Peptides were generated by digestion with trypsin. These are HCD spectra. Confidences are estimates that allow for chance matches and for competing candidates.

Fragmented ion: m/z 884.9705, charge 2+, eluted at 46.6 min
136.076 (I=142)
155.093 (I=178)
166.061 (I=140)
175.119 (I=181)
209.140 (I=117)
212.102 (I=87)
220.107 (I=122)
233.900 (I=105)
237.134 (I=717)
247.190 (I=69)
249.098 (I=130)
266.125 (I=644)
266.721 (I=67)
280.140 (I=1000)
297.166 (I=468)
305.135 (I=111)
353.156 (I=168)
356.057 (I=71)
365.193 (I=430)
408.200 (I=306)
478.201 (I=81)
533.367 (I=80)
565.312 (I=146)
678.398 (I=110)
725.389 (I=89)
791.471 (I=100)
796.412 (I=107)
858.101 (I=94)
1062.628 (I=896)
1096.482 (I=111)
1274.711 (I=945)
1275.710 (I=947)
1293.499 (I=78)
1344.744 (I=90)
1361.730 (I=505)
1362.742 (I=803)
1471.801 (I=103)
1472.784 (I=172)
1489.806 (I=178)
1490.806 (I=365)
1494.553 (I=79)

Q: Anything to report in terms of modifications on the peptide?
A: Yes, namely carbamylation on the N-terminus.

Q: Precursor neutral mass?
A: 1767.926 Da, where the mass equals 2 times (m/z − 1.00728).

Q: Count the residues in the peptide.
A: It contains 15 residues.

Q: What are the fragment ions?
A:
- 175.12: y1
- 565.31: y4
- 678.40: y5
- 791.47: y6
- 1062.63: y9
- 1274.71: y11
- 1361.73: y12
- 1489.81: y13
- 280.14: b2
- 408.20: b3
- 1471.80: y13-H2O
- 1472.78: y13-NH3
- 478.20: b4-NH3
- 266.13: int HQ
- 353.16: int HQS
- 136.08: imm. Y
- 1275.71: y11 isotope
- 1362.74: y12 isotope

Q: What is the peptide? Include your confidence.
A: [+43.0058]-VHQSPDGTLLIYNLR 99%